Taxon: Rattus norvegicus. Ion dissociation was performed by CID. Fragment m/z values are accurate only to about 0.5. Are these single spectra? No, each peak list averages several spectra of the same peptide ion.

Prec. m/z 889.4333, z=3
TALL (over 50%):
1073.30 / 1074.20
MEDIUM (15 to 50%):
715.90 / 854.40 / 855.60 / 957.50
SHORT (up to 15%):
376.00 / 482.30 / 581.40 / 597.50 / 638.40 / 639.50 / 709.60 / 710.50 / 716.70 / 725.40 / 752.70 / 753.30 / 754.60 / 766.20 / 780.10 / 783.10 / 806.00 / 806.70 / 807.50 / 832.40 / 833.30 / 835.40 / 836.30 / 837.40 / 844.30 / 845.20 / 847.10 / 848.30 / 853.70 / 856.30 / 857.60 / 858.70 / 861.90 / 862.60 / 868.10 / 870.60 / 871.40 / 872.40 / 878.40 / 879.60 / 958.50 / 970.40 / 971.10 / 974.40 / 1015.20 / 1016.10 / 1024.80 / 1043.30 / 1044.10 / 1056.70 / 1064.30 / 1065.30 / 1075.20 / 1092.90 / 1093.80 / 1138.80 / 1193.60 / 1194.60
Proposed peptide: C[Pyro-carbamidomethyl]SYQPTMEGVHTVHVTFAGVPIPR, firm
PTMs: cyclised carbamidomethylation on C1
Calculated monoisotopic mass: 2665.2781 Da
Intensity explained: 44%
Order not fixed by the main ion series: C1-Q4, P5-T6, M7-E8, G9-V10, H11-V13, T16-A18, P21-R24
Matched peaks:
482.30  y4
581.40  y5
638.40  y6
639.50  y6 M+1
715.90  y20+++
752.70  y21-H2O+++ or y21-NH3+++
766.20  y14++
806.00  b14++
833.30  b7-H2O
844.30  y16++
957.50  y9
958.50  y9 M+1
974.40  y18++
1015.20  b18++
1056.70  y10
1064.30  y20-H2O++
1073.30  y20++
1193.60  y11
1194.60  y11 M+1